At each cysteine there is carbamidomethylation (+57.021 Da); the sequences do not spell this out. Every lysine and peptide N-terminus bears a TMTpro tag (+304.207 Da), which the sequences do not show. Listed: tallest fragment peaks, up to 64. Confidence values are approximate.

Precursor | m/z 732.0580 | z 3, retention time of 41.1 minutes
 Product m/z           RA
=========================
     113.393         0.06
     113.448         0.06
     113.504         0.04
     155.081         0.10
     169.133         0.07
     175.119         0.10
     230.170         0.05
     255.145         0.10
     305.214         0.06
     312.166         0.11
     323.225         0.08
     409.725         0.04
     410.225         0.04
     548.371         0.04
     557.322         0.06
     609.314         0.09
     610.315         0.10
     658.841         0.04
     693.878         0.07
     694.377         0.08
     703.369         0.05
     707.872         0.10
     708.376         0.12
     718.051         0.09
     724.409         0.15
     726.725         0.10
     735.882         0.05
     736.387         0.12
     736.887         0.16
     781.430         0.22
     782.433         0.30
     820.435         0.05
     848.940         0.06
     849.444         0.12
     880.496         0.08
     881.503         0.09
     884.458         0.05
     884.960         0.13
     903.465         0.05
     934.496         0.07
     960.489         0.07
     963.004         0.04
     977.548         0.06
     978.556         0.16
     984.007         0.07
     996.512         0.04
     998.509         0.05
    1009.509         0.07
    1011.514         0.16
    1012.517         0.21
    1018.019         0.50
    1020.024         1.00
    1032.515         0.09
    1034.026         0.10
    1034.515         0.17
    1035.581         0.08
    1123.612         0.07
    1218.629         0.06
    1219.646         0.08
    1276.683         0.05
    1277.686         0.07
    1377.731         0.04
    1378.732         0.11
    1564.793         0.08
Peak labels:
  175.12 y1
  724.41 y8
  781.43 y9
  880.50 y10
  977.55 y11
  409.73 b5^2+
  609.31 b10^2+
  735.88 b13^2+
  255.15 y2-NH3
  312.17 y3-NH3
  305.21 tag ion
  410.23 b5^2+ iso1
Putative peptide: GNRGETGPSGPVGPAGAVGPR (very likely, 90%)
Elemental formula: C86[13C]7H153N29[15N]2O30
Monoisotopic mass: 2193.1575 Da
Precursor mass error: -2.4 ppm
Bonds covered: 6 of 20
Protein: Collagen alpha-2(I) chain (COL1A2, P08123)
Residues: 976-996
Protein's organism: Homo sapiens
Measured neutral mass: 2193.152 Da
Order not fixed by the main ion series: G1-E5, T6-G10, P14-P20

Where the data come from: The analysed material came from Homo sapiens. enzyme=trypsin. Mass spectrometer: Orbitrap Exploris 480. Fragmentation method: HCD.